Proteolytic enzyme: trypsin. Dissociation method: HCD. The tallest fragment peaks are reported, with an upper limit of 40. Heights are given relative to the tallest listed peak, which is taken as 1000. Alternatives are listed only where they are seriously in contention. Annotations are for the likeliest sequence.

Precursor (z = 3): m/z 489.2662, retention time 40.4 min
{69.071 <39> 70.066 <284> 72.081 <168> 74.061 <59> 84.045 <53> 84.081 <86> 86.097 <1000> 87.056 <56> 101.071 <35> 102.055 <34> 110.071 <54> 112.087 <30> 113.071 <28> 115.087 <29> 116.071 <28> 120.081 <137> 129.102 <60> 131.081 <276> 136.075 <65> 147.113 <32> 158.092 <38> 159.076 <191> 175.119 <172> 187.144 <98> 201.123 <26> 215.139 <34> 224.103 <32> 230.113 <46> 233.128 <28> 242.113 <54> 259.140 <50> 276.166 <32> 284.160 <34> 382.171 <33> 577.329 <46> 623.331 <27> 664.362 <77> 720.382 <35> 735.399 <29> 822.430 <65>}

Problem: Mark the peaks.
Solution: 74.061 = imm. T | 86.097 = imm. L/I | 112.087 = imm. R-NH3 | 131.081 = a2 | 158.092 = y1-NH3 | 159.076 = b2 | 175.119 = y1 | 187.144 = int(TL-CO) | 201.123 = int(IS) | 215.139 = int(TL) | 230.113 = b3 | 259.140 = y2-NH3 | 276.166 = y2 | 577.329 = y5 | 664.362 = y6 | 735.399 = y7 | 822.430 = y8

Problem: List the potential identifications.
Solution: SAASTLISASSTITR [secure, 99%]